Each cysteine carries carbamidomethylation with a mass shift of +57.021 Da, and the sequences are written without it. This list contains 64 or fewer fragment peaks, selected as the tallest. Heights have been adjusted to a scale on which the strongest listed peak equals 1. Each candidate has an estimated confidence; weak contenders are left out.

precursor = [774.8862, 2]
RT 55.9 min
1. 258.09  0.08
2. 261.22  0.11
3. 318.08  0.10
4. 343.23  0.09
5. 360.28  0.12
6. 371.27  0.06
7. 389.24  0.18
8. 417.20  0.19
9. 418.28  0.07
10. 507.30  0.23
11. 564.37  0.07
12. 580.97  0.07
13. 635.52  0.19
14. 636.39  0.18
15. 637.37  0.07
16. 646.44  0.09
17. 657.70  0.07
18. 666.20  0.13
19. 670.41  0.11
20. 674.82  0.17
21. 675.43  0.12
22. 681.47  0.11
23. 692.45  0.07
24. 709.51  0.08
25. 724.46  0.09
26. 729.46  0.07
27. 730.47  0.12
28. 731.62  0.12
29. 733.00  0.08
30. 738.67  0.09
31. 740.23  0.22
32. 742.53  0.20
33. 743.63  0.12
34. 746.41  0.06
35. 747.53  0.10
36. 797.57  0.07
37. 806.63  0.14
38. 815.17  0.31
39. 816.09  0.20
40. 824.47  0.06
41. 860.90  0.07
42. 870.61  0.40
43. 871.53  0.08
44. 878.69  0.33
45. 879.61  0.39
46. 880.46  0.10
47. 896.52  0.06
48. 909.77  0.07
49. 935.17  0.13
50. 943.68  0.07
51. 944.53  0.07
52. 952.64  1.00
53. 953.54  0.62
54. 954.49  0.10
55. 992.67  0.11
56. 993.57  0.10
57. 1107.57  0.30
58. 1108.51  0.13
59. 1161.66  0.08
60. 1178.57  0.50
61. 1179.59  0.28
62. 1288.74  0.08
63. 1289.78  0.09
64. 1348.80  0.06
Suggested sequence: SIGIADNNQEFVNK
Confidence: 99%
Modifications: none
Calculated mass: 1547.7580 Da
Precursor mass error: -0.1 ppm
Bond coverage: 10 of 13
Protein: DUF1410 domain-containing protein (mhp446, Q600K9)
Protein positions: 561-574
Measured neutral mass: 1547.758 Da
Specificity: one end was not made by the enzyme
Stretches of unproven order: S1-I2, N8-Q9, N13-K14
Matched peaks:
  1178.57 y10
  878.69 y7
  1107.57 y9
  1179.59 y10 M+1
  507.30 y4
  636.39 y5
  674.82 y12++
  1108.51 y9 M+1
  360.28 y3
  261.22 y2
  992.67 y8
  646.44 y11++
  343.23 y3-NH3 or a4
  1288.74 b12
  258.09 b3
  580.97 y10-H2O++
  371.27 b4
  1348.80 y12
  746.41 y6-H2O
  896.52 b9-NH3

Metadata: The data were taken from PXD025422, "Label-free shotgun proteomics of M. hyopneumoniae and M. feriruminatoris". The study's record names Mesomycoplasma hyopneumoniae 232 and Mycoplasma feriruminatoris. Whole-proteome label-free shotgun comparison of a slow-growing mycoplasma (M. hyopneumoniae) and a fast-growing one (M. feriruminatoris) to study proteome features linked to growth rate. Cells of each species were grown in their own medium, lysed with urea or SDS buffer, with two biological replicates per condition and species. Washed cell pellets lysed in urea or SDS (FASP) buffer, reduced, alkylated, digested with Lys-C then trypsin, C18 desalted; nanoLC C18 120 min gradient on LTQ-Orbitrap Velos Pro, positive DDA top-20 CID. Sample conditions: strain: 232; material: cells; medium: Hayflick medium without glucose with 0.5% sodium pyruvate; time: 48 h growth. Enzyme: trypsin. Instrument: LTQ Orbitrap Velos, CID. The fragment scans are low resolution (about ±0.5 m/z).